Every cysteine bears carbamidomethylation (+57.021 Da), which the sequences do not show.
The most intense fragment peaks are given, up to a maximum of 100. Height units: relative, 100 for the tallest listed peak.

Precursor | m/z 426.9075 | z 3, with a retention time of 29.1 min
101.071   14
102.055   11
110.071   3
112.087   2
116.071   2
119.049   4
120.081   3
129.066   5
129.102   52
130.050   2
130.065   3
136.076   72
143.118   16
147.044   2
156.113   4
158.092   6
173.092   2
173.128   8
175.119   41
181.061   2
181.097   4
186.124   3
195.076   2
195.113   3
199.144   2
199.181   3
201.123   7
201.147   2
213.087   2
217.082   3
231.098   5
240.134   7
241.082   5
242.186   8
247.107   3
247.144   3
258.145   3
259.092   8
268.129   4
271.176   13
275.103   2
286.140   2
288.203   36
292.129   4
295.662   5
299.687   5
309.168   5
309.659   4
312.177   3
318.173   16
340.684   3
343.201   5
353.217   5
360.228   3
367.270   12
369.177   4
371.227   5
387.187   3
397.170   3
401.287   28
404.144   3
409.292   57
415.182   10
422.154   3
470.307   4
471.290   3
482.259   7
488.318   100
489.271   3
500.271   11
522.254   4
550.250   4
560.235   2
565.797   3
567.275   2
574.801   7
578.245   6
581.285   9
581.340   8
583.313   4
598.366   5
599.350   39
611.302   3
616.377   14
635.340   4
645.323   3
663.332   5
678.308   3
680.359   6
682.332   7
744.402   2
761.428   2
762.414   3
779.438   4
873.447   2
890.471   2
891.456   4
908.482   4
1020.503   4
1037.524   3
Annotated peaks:
101.071: imm Q
102.055: imm E
112.087: imm R-NH3
136.076: imm Y
158.092: y1-NH3
173.128: int. SL-CO
175.119: y1
201.123: int. SL
201.147: y3^2+
231.098: int. EE-CO
240.134: int. KE-H2O
241.082: int. EE-H2O
242.186: b2
258.145: int. KE
259.092: int. EE
271.176: y2-NH3
288.203: y2
292.129: int. YQ
299.687: y5-H2O^2+
353.217: b3-H2O
369.177: int. KEE-H2O
371.227: b3
387.187: int. KEE
401.287: y3
404.144: int. EEY-H2O
422.154: int. EEY
470.307: y4-H2O
471.290: y4-NH3
482.259: b4-H2O
488.318: y4
500.271: b4
550.250: int. KEEY
574.801: y9-NH3^2+
583.313: y9^2+
598.366: y5-H2O
599.350: y5-NH3
616.377: y5
635.340: a5
645.323: b5-H2O
663.332: b5
761.428: y6-H2O
762.414: y6-NH3
779.438: y6
890.471: y7-H2O
891.456: y7-NH3
908.482: y7
1020.503: y8-NH3
1037.524: y8
Proposed sequence: LKEEYQSLIR
Assignment confidence: firm, 99%
Modified residues: none | Explained intensity: 63% | From protein: Ubiquitin-fold modifier-conjugating enzyme 1 (UFC1, Q9Y3C8) | Residues: 32-41 | Measured neutral mass: 1277.701 Da | Residues whose order the peaks leave open: none

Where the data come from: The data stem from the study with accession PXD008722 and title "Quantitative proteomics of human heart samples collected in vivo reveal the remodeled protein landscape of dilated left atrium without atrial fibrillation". The sample is from Homo sapiens. Sample details: material: right atrium biopsy; clinical group: mitral valve regurgitation; fraction: 1. Protein cleavage by trypsin. Acquisition details: instrument Q Exactive, fragmentation HCD.